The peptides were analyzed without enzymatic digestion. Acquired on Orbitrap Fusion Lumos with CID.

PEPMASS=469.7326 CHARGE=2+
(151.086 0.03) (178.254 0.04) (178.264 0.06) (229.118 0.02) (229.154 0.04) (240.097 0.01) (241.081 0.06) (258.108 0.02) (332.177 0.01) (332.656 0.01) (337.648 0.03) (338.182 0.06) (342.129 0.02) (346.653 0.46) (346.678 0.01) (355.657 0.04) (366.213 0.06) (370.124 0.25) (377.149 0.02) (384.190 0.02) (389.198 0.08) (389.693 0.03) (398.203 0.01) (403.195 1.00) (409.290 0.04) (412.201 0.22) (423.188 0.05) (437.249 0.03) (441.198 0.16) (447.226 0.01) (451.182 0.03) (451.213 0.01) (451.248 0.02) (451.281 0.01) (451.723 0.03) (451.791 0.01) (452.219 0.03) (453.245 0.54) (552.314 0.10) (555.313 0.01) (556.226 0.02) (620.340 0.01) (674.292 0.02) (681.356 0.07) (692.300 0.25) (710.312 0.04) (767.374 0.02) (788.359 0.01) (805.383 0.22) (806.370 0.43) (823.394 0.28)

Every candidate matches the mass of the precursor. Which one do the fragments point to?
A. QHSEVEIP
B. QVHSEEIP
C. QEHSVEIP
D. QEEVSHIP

It is D, QEEVSHIP. Matched fragment ions of the b and y series: 5 for A, 6 for B, 7 for C and 10 for D.

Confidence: 99%
Peak annotations: y2+ 229.154; y3+ 366.213; y4+ 453.245; y5+ 552.314; y6+ 681.356; b2+ 258.108; b6+ 710.312; b6++ 355.657; b7+ 823.394; b7++ 412.201; y6-H2O++ 332.177; b2-H2O+ 240.097; b2-NH3+ 241.081; b3-NH3+ 370.124; b5-NH3+ 556.226; b6-H2O+ 692.300; b6-H2O++ 346.653; b7-H2O+ 805.383; b7-NH3+ 806.370; b7-H2O++ 403.195; int(EV) 229.118; int(SHI) 338.182; int(VSHI) 437.249